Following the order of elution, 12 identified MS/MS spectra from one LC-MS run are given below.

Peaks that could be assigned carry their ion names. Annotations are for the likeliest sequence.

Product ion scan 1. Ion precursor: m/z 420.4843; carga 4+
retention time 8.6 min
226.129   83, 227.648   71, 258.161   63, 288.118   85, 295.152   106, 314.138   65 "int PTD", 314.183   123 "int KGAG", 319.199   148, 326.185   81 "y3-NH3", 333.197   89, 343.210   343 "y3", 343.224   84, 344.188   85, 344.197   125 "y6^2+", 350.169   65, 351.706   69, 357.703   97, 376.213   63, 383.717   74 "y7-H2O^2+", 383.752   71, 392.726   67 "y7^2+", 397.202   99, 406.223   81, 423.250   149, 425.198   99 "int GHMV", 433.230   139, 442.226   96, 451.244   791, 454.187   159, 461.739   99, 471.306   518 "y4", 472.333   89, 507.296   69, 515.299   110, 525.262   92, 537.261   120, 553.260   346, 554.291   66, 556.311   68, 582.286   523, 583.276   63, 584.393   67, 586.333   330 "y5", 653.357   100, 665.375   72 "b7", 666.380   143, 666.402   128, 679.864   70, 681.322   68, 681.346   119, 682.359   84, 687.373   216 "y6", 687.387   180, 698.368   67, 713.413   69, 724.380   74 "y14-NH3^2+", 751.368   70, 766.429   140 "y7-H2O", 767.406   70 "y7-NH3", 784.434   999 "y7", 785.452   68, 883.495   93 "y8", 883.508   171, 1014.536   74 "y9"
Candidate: TIKGAGHMVPTDKPRA (probable, 90%)
Modified residues: none; Chemical formula: C72H123N23O21S; Protein: Lysosomal protective protein (Ctsa, P16675)

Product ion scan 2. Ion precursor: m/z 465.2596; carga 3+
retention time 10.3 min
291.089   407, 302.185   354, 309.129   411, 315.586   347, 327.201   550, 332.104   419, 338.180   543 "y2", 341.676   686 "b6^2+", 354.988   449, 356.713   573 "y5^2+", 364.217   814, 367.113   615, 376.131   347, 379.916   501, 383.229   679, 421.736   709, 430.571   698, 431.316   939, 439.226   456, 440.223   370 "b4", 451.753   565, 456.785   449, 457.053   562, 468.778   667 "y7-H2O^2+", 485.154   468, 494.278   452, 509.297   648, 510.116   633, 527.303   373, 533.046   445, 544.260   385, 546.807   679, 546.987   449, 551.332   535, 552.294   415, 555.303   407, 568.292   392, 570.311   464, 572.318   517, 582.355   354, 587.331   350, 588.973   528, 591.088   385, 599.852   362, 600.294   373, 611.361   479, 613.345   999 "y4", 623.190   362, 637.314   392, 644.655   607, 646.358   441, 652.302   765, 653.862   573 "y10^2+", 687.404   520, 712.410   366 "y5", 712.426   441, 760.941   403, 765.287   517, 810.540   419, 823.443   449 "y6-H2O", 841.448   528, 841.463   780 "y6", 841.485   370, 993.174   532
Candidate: SKSHIEVFKRY (confident, 99%)
Modified residues: none; Chemical formula: C64H100N18O17; Protein: Alpha-N-acetylgalactosaminidase (Naga, Q9QWR8)

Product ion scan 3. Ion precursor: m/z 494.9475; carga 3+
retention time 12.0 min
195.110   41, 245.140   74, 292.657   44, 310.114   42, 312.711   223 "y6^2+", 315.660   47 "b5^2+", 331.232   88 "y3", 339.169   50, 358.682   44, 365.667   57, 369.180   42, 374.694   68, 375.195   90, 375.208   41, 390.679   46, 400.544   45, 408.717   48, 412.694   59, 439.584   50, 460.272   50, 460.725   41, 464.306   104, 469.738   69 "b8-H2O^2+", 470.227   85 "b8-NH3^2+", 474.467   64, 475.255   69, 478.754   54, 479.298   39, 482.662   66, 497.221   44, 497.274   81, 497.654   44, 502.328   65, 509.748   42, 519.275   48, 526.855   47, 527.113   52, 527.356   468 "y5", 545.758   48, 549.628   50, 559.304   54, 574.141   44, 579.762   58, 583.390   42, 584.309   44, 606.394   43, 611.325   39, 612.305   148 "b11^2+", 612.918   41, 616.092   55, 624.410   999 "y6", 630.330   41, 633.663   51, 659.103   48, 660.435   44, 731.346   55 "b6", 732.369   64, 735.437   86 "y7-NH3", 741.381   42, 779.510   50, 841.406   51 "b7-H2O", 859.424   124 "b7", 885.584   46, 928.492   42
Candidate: DKKEETQPPVALK (confident, 99%)
Modified residues: none; Chemical formula: C65H111N17O22; Protein: SERPINE1 mRNA-binding protein 1 (Serbp1, Q9CY58)

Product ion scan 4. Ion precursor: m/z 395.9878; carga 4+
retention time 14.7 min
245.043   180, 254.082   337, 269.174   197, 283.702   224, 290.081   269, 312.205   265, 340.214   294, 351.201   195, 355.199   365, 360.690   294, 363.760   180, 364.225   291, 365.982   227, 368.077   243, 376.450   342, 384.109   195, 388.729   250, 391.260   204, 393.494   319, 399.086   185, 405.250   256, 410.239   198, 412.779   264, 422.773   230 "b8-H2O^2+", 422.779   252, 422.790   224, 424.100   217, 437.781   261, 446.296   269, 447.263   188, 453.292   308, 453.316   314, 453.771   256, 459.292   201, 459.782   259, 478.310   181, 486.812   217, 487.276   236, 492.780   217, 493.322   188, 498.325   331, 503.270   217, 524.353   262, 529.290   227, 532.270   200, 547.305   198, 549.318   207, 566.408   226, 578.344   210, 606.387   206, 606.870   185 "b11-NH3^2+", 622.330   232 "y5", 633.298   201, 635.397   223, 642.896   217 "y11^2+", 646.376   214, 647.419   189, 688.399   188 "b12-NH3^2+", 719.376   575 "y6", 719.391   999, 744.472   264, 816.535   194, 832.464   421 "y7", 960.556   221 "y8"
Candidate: QPAPVKKIPNRYLG (probable, 90%)
Modified residues: none; Chemical formula: C73H121N21O18; Protein: Xaa-Pro aminopeptidase 3 (Xpnpep3, B7ZMP1)

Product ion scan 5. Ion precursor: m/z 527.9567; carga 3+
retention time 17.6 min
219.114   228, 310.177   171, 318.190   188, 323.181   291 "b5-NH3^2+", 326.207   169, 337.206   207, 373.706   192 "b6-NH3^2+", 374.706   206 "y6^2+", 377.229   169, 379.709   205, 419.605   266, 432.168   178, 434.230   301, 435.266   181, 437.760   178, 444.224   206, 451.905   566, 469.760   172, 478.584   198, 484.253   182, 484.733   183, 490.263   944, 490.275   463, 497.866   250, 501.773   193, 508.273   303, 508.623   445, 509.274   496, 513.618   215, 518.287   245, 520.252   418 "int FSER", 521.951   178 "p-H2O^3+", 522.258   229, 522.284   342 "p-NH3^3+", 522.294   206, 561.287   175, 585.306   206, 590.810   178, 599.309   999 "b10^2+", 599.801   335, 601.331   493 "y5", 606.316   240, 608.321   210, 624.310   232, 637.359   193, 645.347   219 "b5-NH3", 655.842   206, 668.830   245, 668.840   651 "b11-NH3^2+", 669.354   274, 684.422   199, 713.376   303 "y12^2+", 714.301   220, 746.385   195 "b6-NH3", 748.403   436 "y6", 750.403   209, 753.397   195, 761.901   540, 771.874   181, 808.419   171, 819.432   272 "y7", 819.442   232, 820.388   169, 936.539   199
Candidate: RVRSYTAFSERPL (probable, 90%)
Modified residues: none; Chemical formula: C70H112N22O20; Protein: F-box only protein 9 (Fbxo9, Q8BK06)

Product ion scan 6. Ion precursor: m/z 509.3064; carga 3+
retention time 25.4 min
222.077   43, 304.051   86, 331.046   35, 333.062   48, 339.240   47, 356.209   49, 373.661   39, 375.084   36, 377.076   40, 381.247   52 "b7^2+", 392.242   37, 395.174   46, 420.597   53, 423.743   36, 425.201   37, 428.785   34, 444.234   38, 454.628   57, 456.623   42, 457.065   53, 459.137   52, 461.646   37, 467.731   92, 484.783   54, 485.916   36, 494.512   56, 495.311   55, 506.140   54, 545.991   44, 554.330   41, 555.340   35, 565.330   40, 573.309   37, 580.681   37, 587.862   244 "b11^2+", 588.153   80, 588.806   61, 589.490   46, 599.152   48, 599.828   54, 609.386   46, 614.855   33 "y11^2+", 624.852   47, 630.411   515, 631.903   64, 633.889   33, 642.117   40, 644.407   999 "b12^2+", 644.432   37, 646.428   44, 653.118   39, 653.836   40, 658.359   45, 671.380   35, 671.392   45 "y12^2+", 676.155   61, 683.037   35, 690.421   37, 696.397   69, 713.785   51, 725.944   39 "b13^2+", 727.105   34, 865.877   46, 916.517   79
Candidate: AILRHLGRSLGLYG (probable, 90%)
Modified residues: none; Chemical formula: C69H116N22O17

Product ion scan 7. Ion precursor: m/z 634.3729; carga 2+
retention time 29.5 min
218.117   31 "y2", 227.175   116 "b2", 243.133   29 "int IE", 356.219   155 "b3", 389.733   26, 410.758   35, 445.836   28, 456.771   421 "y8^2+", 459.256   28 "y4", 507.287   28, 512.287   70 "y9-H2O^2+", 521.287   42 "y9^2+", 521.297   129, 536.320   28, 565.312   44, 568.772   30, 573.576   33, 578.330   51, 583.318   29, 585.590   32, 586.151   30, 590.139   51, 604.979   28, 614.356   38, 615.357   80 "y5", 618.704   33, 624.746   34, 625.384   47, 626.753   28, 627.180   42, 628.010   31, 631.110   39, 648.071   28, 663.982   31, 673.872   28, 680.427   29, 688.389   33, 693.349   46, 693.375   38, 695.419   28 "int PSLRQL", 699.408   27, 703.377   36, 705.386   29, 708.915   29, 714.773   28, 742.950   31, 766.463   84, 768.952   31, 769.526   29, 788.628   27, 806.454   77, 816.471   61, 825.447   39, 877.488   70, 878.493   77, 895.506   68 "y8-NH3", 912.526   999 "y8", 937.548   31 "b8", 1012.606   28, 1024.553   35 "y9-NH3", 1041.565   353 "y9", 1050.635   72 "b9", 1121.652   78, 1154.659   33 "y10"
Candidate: IIEPSLRQLAQ (confident, 99%)
Modified residues: none; Chemical formula: C56H98N16O17; Protein: Ubiquitin-ribosomal protein eL40 fusion protein (Uba52, P62984)

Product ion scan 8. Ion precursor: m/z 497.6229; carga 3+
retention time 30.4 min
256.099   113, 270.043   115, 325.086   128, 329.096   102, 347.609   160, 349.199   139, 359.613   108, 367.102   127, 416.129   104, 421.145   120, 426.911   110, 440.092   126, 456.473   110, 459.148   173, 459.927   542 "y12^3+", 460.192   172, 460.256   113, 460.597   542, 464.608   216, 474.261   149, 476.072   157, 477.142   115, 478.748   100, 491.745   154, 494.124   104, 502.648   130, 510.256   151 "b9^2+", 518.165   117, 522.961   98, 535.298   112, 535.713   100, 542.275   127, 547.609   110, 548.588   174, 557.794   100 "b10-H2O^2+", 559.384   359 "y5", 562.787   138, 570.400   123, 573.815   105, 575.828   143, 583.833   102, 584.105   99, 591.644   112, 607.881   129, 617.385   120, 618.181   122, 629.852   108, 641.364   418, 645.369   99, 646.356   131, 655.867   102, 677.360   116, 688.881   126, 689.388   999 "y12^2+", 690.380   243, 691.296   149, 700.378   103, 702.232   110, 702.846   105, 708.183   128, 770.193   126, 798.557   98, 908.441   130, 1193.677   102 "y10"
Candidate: LPSTFEEKSIIKV (probable, 90%)
Modified residues: none; Chemical formula: C69H115N15O21; Protein: Sterol carrier protein 2 (Scp2, P32020)

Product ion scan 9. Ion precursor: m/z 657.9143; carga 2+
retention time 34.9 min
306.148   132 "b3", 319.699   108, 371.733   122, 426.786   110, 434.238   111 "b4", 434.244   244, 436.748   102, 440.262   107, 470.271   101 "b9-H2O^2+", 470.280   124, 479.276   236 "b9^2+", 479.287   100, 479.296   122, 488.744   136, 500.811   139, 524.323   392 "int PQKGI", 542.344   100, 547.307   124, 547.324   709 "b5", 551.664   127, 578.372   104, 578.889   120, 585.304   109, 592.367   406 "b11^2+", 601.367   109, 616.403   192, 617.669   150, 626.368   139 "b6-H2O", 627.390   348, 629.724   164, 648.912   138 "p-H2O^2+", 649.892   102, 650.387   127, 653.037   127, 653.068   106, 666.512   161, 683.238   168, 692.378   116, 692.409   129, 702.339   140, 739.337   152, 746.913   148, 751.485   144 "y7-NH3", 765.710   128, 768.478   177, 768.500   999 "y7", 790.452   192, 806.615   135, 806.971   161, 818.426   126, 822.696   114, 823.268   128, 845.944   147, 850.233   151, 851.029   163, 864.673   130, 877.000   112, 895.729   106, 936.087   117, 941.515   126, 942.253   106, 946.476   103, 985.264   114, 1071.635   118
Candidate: TGFKIPQKGILI (probable, 90%)
Modified residues: none; Chemical formula: C63H107N15O15; Protein: Carbamoyl-phosphate synthase [ammonia], mitochondrial (Cps1, Q8C196)

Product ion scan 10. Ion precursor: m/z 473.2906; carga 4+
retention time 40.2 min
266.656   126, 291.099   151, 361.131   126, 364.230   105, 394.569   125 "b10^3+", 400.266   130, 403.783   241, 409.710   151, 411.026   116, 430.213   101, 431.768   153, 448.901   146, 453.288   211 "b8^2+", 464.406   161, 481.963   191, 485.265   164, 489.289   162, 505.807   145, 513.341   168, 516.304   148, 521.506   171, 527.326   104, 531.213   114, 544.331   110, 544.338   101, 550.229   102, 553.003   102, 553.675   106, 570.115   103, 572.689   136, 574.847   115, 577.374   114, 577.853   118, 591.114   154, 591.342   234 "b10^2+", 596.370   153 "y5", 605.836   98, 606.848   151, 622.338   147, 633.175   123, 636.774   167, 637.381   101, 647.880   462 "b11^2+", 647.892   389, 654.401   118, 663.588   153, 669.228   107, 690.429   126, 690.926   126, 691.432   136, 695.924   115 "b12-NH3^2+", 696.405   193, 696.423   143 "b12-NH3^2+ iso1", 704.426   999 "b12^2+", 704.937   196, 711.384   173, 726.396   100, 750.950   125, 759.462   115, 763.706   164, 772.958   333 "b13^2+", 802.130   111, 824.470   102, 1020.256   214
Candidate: TVRIVKHAFEIIHLLT (probable, 90%)
Modified residues: none; Chemical formula: C89H148N24O21; Protein: Small ribosomal subunit protein uS7 (Rps5, P97461)

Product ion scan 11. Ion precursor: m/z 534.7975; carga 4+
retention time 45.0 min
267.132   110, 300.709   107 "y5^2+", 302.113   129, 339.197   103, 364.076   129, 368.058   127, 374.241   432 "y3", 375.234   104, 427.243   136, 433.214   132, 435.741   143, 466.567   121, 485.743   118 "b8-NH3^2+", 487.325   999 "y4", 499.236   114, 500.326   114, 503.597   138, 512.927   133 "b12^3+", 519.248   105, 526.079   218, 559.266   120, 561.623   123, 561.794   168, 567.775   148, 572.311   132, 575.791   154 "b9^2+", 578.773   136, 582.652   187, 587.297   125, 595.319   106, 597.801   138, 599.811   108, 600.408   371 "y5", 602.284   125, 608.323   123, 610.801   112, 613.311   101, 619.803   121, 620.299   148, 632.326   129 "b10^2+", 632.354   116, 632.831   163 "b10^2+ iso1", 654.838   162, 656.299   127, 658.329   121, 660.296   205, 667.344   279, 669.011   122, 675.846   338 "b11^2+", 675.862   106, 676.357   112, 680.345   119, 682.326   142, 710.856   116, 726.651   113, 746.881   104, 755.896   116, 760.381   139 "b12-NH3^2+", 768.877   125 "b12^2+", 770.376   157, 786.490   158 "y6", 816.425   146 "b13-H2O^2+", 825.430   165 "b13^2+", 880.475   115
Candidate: LSERMKNQYLSWLIKNL (probable, 90%)
Modified residues: none; Chemical formula: C97H158N26O26S; Protein: Arylacetamide deacetylase (Aadac, Q99PG0)

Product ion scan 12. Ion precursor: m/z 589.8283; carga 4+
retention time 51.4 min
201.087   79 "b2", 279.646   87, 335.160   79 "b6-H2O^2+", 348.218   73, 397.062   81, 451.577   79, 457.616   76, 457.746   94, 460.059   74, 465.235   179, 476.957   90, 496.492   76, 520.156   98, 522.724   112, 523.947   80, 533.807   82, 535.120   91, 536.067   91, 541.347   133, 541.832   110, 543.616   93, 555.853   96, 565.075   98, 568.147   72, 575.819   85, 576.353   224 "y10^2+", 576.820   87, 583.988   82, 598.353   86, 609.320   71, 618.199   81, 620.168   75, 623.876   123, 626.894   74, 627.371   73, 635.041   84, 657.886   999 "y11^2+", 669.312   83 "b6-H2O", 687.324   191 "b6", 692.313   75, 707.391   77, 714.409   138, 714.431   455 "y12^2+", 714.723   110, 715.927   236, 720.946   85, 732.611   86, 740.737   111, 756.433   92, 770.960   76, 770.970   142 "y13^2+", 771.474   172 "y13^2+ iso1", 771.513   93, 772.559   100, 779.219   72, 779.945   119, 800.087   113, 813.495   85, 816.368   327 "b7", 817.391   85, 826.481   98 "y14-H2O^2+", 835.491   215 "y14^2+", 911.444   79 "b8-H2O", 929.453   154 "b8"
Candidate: EARMQAELLYALRAITRHLT (probable, 90%)
Modified residues: none; Chemical formula: C103H174N32O29S; Protein: Sestrin-3 (Sesn3, Q9CYP7)

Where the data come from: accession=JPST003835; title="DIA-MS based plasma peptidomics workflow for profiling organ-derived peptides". Sample: Mus musculus. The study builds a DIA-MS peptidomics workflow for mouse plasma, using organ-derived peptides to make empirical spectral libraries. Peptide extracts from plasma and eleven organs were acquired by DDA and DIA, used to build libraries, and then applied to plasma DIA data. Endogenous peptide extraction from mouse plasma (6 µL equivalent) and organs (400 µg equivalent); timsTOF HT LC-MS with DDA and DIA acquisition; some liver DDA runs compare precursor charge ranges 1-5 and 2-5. Experimental condition: material: liver; extract: endogenous peptide extract. No protease was added before measurement. Acquisition instrument: timsTOF HT.